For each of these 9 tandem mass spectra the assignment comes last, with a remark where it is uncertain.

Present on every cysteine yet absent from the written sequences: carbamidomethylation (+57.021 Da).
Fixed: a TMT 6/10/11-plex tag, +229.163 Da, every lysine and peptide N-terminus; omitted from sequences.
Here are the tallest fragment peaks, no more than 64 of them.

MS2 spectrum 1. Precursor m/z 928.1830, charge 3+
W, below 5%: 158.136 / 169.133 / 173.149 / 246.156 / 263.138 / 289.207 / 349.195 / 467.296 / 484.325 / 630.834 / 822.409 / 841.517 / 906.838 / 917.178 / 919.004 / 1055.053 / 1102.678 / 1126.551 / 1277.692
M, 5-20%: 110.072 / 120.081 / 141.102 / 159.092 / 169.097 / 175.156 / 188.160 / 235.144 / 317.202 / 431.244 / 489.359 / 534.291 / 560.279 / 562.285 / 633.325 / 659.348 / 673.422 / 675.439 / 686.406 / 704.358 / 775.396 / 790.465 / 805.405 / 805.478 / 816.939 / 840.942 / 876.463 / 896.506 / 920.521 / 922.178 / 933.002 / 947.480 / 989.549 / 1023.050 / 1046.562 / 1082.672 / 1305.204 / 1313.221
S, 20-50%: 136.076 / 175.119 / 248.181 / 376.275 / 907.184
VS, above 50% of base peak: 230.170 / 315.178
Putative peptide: SNMAATAAFNKDALLNW(+15.99)LK - weak, 60%
Assigned peaks: Imm-F (120.081); Imm-W (159.092); whole tag (230.170); a1 (289.207); b1 (317.202); y1 (376.275); b2 (431.244); y2 (489.359); a3 (534.291); b3 (562.285); b4 (633.325); y3-H2O (673.422); b5 (704.358); b6 (805.405); y4 (805.478); b12++ (840.942); b13++ (876.463); p-H2O+++ (922.178); b14++ (933.002); b8 (947.480); b15++ (989.549); b16++ (1046.562); y7 (1102.678)

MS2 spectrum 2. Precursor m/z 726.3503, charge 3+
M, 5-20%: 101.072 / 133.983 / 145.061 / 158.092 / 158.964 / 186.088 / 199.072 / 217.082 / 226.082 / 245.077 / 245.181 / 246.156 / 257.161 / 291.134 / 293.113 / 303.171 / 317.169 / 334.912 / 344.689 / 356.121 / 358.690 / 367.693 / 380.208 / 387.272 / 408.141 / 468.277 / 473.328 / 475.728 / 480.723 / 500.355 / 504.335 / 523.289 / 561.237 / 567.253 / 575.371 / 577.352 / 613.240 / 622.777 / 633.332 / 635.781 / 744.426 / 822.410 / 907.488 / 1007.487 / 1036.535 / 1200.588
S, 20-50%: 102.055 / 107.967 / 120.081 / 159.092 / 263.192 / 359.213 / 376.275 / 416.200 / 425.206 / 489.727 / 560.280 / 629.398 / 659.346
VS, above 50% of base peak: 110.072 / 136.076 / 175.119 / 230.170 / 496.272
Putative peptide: unidentified

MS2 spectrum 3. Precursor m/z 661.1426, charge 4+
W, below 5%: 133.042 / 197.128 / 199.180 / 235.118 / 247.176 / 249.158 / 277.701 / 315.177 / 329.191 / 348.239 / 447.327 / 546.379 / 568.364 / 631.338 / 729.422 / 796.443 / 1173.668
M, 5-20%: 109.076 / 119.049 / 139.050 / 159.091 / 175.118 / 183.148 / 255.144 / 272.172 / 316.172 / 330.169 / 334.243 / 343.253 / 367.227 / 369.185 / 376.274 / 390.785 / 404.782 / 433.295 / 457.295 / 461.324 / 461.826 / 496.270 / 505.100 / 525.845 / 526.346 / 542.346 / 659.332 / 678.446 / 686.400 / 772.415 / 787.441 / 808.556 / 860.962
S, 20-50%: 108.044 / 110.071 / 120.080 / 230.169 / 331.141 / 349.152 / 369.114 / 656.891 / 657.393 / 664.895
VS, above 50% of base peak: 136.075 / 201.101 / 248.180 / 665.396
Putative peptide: RPVLLIEFDPSKPFSLAPR with an M+1 precursor - strong, 90%
Intensity explained: 33%; Bond coverage: 8 of 18; Organism: Mus musculus
Assigned peaks: Imm-F (120.080); y1 (175.118); whole tag (230.169); y2-NH3 (255.144); y2 (272.172); b4++ (348.239); b5++ (404.782); b6++ (461.324); b6++ iso1 (461.826); b7++ (525.845); b7++ iso1 (526.346); b9++ (656.891); b9++ iso1 (657.393); y10++ (664.895); y10++ iso1 (665.396); b4-NH3 (678.446); y7 (787.441); b5 (808.556)

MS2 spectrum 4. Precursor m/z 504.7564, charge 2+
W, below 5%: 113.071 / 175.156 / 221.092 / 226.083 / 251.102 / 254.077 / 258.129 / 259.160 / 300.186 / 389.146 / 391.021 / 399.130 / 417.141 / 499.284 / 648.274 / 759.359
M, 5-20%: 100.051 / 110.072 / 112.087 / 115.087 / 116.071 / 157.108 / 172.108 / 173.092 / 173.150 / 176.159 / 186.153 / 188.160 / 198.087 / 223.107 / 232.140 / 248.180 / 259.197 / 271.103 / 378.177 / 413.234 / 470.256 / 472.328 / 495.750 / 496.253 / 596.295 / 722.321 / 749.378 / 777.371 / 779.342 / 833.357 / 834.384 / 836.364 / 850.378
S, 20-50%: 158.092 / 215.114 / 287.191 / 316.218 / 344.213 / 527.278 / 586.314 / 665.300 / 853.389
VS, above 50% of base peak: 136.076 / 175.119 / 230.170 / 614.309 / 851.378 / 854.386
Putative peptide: GGS(-18.01)GGSYGR - strong, 90%
Intensity explained: 65%; Bond coverage: 8 of 8; Organism: Homo sapiens
Assigned peaks: Imm-R-NH3 (112.087); Imm-Y (136.076); y1-H2O (157.108); y1-NH3 (158.092); y1 (175.119); y2-NH3 (215.114); internal YG (221.092); internal SY-CO (223.107); whole tag (230.170); y2 (232.140); internal SY (251.102); a1 (259.197); internal S(-18.01)GGS (271.103); b1 (287.191); a2 (316.218); b2 (344.213); y3-NH3 (378.177); b3 (413.234); b4 (470.256); p-H2O++ (495.750); a5 (499.284); b5 (527.278); a6 (586.314); b6-H2O (596.295); b6 (614.309); y7-NH3 (648.274); y7 (665.300); y8 (722.321); a7 (749.378); b7-H2O (759.359); b7 (777.371)

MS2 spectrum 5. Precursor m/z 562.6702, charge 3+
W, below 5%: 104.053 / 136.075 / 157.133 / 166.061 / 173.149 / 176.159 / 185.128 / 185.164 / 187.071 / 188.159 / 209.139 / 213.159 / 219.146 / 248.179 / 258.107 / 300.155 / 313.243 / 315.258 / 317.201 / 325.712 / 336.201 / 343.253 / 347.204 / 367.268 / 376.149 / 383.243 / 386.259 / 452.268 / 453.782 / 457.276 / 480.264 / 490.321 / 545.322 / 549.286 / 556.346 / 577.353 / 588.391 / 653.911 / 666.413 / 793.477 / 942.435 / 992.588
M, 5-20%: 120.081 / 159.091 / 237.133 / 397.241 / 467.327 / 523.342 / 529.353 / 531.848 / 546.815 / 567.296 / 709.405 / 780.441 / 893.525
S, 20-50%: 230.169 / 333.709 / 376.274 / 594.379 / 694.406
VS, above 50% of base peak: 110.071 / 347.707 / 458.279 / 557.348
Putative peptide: IDVHVLADAFK - very strong, 99%
Intensity explained: 84%; Bond coverage: 10 of 10; Organism: Mus musculus
Assigned peaks: Imm-H (110.071); Imm-F (120.081); internal LA-CO (157.133); internal LA (185.128); internal VL-CO (185.164); internal AD (187.071); internal VH-CO (209.139); internal VL (213.159); whole tag (230.169); internal VH (237.133); internal ADA (258.107); internal LAD (300.155); a1 (315.258); internal VHV (336.201); b1 (343.253); b4++ (347.707); y1 (376.274); b5++ (397.241); b6++ (453.782); b2 (458.279); y2 (523.342); a3 (529.353); b8++ (546.815); b3 (557.348); y3-NH3 (577.353); y3 (594.379); a4 (666.413); b4 (694.406); y4 (709.405); y5 (780.441); b5 (793.477); y6 (893.525); y7 (992.588)

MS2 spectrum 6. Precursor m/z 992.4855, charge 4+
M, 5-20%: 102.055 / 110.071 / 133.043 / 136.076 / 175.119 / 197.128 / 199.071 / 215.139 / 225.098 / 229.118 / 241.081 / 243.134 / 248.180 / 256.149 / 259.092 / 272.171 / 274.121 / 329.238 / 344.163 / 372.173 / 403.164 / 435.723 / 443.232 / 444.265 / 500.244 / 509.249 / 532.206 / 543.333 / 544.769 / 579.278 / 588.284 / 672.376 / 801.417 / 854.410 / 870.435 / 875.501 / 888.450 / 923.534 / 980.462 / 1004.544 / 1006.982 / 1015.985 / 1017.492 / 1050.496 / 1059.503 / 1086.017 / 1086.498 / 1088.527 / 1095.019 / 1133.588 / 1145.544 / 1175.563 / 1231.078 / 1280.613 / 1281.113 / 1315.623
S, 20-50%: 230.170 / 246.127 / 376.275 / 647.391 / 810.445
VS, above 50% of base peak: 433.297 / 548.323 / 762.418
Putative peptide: VDVEESEASSSVSISHSASATGNVCIEEIDVDGK with an M+1 precursor - very strong, 99%
Intensity explained: 78%; Bond coverage: 24 of 33; Organism: Mus musculus
Assigned peaks: Imm-E (102.055); Imm-H (110.071); Imm-C(cam) (133.043); internal IE-CO (215.139); internal SH (225.098); internal VE (229.118); whole tag (230.170); internal EE-H2O (241.081); internal IE (243.134); internal CI-CO (246.127); internal EE (259.092); internal CI (274.121); b1 (329.238); internal IEE (372.173); y1 (376.275); internal CIE (403.164); y2 (433.297); b2 (444.265); internal CIEE (532.206); b3 (543.333); y3 (548.323); y4 (647.391); b4 (672.376); y5 (762.418); b5 (801.417); b6-H2O (870.435); y6 (875.501); b6 (888.450); b17++ (980.462); y7 (1004.544); b18-H2O++ (1006.982); b18++ (1015.985); b7 (1017.492); b19-H2O++ (1050.496); b19++ (1059.503); b20-H2O++ (1086.017); b8 (1088.527); b20++ (1095.019); y8 (1133.588); b21++ (1145.544); b9 (1175.563); b23++ (1231.078); b24++ (1280.613); b24++ iso1 (1281.113)

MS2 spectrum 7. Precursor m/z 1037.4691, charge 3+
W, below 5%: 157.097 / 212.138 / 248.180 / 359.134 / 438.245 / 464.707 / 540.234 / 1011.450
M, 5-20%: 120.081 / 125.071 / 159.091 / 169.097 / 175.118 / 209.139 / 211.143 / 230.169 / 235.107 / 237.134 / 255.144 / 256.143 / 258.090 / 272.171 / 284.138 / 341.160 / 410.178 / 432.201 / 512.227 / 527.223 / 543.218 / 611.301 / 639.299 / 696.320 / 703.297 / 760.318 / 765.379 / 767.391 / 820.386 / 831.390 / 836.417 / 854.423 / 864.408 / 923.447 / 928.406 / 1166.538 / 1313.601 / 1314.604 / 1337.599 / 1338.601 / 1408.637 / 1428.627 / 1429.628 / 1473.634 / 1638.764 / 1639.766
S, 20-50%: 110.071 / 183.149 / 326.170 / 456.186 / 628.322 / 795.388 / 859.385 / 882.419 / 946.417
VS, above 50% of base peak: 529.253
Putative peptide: M(+15.99)M(+31.99)YGVSPWGDAPIDFENSAHVPCPR - strong, 90%
Intensity explained: 90%; Bond coverage: 17 of 24; Organism: Mus musculus
Assigned peaks: Imm-H (110.071); Imm-F (120.081); internal GV (157.097); Imm-W (159.091); internal AP (169.097); y1 (175.118); internal PI-CO (183.149); internal HV-CO (209.139); internal PI (211.143); whole tag (230.169); internal HV (237.134); y2-NH3 (255.144); internal PW-CO (256.143); internal PC (258.090); y2 (272.171); internal PW (284.138); internal PID (326.170); internal PWG (341.160); internal WGD (359.134); internal NSAH (410.178); y3 (432.201); internal PWGD (456.186); y4-NH3 (512.227); internal PWGDA (527.223); y4 (529.253); b2 (540.234); y5-NH3 (611.301); y5 (628.322); b3-CH4SO (639.299); b4-CH4SO (696.320); b3 (703.297); b4 (760.318); y6 (765.379); b5-CH4SO (795.388); a5 (831.390); y7 (836.417); b5 (859.385); b6-CH4SO (882.419); y8 (923.447); b6-H2O (928.406); b6 (946.417); y10 (1166.538); y11 (1313.601); y11 iso1 (1314.604); b10-CH4SO (1337.599); b10-CH4SO iso1 (1338.601); b11-CH4SO (1408.637); y12 (1428.627); y12 iso1 (1429.628); y14 (1638.764); y14 iso1 (1639.766)

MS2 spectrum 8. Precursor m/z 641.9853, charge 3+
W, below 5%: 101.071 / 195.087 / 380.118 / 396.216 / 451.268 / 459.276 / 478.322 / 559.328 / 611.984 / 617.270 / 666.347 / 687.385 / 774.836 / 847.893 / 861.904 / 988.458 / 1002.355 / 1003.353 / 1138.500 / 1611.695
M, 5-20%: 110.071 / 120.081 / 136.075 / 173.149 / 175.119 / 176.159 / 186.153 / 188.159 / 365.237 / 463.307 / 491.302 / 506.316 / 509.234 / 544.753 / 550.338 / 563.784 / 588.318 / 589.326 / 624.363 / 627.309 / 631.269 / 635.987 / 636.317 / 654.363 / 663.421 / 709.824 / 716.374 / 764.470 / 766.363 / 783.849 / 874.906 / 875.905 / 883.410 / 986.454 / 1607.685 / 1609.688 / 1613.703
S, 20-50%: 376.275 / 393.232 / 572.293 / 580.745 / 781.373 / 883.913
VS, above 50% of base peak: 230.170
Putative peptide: YICDNQDTISSK with a sodium ion in place of a proton (+21.982 Da); the site is not settled - strong, 90%
Organism: Bos taurus
Assigned peaks: Imm-Q (101.071); Imm-Y (136.075); whole tag (230.170); a1 (365.237); y1 (376.275); internal NQD(+21.98) (380.118); b1 (393.232); y2 (463.307); a2 (478.322); b2 (506.316); y3 (550.338); y8-NH3++ (563.784); y8++ (572.293); p-H2O+++ (635.987); p-NH3+++ (636.317); y4 (663.421); b3 (666.347); y10++ (709.824); y5 (764.470); y11++ (766.363); b4 (781.373)

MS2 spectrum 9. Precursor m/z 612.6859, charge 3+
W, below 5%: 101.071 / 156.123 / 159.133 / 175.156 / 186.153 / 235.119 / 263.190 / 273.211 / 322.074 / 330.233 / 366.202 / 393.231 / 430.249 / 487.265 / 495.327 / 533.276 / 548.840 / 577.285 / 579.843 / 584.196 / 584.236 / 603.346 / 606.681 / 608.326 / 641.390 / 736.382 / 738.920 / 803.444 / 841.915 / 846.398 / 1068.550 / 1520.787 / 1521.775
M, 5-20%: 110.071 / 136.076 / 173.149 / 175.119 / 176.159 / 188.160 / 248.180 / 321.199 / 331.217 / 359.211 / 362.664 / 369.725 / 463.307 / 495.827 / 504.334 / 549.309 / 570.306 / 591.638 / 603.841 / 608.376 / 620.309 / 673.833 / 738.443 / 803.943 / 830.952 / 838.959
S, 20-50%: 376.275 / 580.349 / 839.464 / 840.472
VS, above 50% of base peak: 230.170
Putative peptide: ESSSPEQQKK with an M+1 precursor - weak, 60%
Assigned peaks: Imm-Q (101.071); whole tag (230.170); a1 (331.217); b1 (359.211); y1 (376.275); y4++ (495.327); y4++ iso1 (495.827); b3 (533.276); p-NH3+++ (606.681); y6++ (608.376); b4 (620.309); y9++ (738.920); b6 (846.398)

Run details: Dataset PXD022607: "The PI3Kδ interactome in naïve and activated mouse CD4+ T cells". Derived from Mus musculus. Affinity purification of biotin-tagged PI3K p110δ from primary mouse CD4+ T cells, compared with control purifications from BirA-only mice, identifies the p110δ interactome. Purifications from unstimulated and TCR-stimulated cells were compared, and the interactome of naïve CD4+ T cells was compared with that of IL-2-expanded T cell blasts. Three independent experiments were TMT10plex-labelled and pooled. Conditions of this sample: material: CD4+ T cell blasts; extract: streptavidin affinity purification; mixed: p110δ-AviTag vs control pull-down, unstimulated vs TCR-stimulated. Enzyme used for proteolysis: trypsin. Mass spectrometer: Q Exactive Plus. Fragmentation method: HCD.